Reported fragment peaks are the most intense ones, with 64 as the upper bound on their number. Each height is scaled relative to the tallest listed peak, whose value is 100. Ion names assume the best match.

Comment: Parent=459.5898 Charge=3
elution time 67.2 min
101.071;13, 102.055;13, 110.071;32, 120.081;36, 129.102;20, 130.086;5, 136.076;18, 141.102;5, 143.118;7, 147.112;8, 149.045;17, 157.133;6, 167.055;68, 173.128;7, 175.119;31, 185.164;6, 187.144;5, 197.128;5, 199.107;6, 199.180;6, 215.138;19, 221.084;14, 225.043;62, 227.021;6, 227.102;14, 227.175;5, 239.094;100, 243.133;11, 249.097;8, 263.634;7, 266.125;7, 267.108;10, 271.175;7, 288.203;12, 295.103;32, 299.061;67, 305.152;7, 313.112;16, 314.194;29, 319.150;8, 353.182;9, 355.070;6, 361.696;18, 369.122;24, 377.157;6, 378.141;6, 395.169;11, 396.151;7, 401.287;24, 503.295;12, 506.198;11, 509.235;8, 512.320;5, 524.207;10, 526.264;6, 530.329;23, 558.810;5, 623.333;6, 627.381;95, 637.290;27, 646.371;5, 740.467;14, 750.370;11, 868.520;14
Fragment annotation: [(101.071, "immonium Q"), (102.055, "immonium E"), (110.071, "immonium H"), (175.119, "y1"), (215.138, "a2"), (243.133, "b2"), (271.175, "y2-NH3"), (288.203, "y2"), (314.194, "y5(2+)"), (319.150, "b5(2+)"), (377.157, "internal-EHQ-H2O"), (378.141, "internal-EEH-H2O"), (395.169, "internal-EHQ"), (396.151, "internal-EEH"), (401.287, "y3"), (503.295, "y8(2+)"), (509.235, "b4"), (512.320, "y4-H2O"), (524.207, "internal-EEHQ"), (530.329, "y4"), (558.810, "y9-H2O(2+)"), (623.333, "y10-H2O(2+)"), (627.381, "y5"), (637.290, "b5"), (740.467, "y6"), (750.370, "b6"), (868.520, "y7")]
Possible identities:
* LEEHQLPEILR, probability 99%
Chemical formula: C61H101N17O19
Calculated mass: 1375.7460 Da
Matched intensity: 41%
Bond coverage: 9 of 10
From protein: RNA helicase (AXG93_223s1020, A0A176W7Y6)
Species: Marchantia polymorpha
Neutral mass: 1375.748 Da

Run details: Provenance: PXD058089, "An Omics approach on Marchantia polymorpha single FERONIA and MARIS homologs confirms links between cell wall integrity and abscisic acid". The analysed material came from Marchantia polymorpha. Proteins were subjected to digestion with trypsin. The instrument was Q Exactive Plus, and the fragmentation method was HCD.